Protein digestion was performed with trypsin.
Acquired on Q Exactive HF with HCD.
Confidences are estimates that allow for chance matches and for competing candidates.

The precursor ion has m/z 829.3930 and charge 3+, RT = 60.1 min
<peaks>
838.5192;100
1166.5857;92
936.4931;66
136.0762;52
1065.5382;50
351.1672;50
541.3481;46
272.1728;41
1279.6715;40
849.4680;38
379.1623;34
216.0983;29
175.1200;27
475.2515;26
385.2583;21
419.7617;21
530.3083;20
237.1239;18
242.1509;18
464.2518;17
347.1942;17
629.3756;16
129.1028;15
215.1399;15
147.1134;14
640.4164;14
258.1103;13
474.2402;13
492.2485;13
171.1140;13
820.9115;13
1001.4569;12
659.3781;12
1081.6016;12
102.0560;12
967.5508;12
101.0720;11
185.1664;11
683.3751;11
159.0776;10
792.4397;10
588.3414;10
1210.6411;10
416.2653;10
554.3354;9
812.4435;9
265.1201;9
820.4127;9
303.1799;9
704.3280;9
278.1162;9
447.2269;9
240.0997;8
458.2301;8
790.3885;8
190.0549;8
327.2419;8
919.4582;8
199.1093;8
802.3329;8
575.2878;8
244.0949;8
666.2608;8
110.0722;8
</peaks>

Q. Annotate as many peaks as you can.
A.
m/z 838.5192: y8
m/z 136.0762: immonium Y
m/z 541.3481: y5
m/z 272.1728: y2
m/z 175.1200: y1
m/z 385.2583: y3
m/z 419.7617: y8^2
m/z 237.1239: a2
m/z 640.4164: y6
m/z 820.9115: y15^2 iso1
m/z 1081.6016: y10
m/z 102.0560: immonium E
m/z 967.5508: y9
m/z 101.0720: immonium Q
m/z 1210.6411: y11
m/z 265.1201: b2
m/z 820.4127: y15^2
m/z 666.2608: b7-H2O

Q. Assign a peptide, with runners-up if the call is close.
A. {"TYSM[Oxidation]GGAYTAEQENEPTVGVIPR": "99%"}
Probable second peptide in the scan: TGGYLTESGYVNLQR (2+), giving b2 159.0776, b3 216.0983, y2 303.1799, b4 379.1623, y3 416.2653, b5 492.2485, y4 530.3083, y5 629.3756, y6 792.4397, y8 936.4931, y9 1065.5382, y10 1166.5857, y11 1279.6715